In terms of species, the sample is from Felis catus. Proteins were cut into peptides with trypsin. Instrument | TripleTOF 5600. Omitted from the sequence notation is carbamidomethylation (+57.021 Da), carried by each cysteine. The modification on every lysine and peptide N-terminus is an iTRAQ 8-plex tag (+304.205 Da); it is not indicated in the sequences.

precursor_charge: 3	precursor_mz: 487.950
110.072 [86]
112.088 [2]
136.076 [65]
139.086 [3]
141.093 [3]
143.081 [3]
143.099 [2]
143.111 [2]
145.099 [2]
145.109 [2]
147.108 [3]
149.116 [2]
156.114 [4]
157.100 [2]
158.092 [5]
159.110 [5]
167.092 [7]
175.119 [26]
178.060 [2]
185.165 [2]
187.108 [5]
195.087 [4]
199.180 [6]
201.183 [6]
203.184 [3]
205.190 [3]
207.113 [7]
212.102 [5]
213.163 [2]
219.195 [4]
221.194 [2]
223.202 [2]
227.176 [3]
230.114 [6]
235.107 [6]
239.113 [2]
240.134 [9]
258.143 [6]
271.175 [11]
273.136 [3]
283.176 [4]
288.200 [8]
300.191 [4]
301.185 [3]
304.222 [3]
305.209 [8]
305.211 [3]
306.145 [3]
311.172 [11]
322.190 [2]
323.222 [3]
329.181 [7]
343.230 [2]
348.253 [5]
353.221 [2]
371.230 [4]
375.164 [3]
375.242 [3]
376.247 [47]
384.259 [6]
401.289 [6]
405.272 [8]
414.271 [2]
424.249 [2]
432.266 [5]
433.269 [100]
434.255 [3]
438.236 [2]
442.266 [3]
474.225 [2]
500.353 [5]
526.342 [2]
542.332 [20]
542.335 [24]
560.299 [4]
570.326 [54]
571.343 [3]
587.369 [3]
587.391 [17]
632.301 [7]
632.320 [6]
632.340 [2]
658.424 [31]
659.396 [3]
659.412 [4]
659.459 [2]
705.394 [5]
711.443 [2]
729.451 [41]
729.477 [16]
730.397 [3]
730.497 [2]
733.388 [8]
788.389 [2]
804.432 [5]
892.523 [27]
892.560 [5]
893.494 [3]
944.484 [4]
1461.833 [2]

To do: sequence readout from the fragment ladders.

The precursor ion (m/z 487.950, charge 3+) has a neutral mass of 1460.828 Da.

y fragments, read from the C-terminus, starting with one water and one proton (19.018):
y1 175.119: +156.101 = R
y2 288.200: +113.081 = L/I
y3 401.289: +113.089 = L/I
y4 500.353: +99.064 = V
y5 587.391: +87.038 = S
y6 658.424: +71.033 = A
y7 729.451: +71.027 = A
y8 892.523: +163.072 = Y
Delta (MH+ - last y): 569.31 = a gap consistent with H + Q, after taking off the terminal +304.21

For the b series, read from the N-terminus and start from a proton (1.007):
b1 376.247: +375.240 = A with the terminal +304.21
b2 433.269: +57.022 = G
b3 570.326: +137.057 = H
b4 733.388: +163.062 = Y
b5 804.432: +71.044 = A

The peptide matched here is AGHYAASVIIR; its mass is calculated as 1460.841 Da. Note that the steps do not separate L from I.

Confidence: 99%
Annotated peaks: y1 175.12 | y2 288.20 | y3 401.29 | y4 500.35 | y5 587.39 | y6 658.42 | y7 729.45 | y8 892.52 | b1 376.25 | b2 433.27 | b3 570.33 | b4 733.39 | b5 804.43 | b6++ 438.24 | y1-NH3 158.09 | y2-NH3 271.18 | y3-NH3 384.26 | y7-H2O 711.44 | b7-H2O 944.48 | a1 348.25 | a2 405.27 | a3 542.34 | a4 705.39 | prec 1461.83 | AA internal 143.08 | SV-CO internal 159.11 | GH-CO internal 167.09 | SV internal 187.11 | GH internal 195.09 | II-CO internal 199.18 | YA-CO internal 207.11 | AAS-H2O internal 212.10 | II internal 227.18 | AAS internal 230.11 | YA internal 235.11 | ASV-H2O internal 240.13 | ASV internal 258.14 | SVI internal 300.19 | YAA internal 306.15 | AASV internal 329.18 | ASVI internal 371.23 | imm. H 110.07 | imm. R-NH3 112.09 | imm. Y 136.08 | intact tag 305.21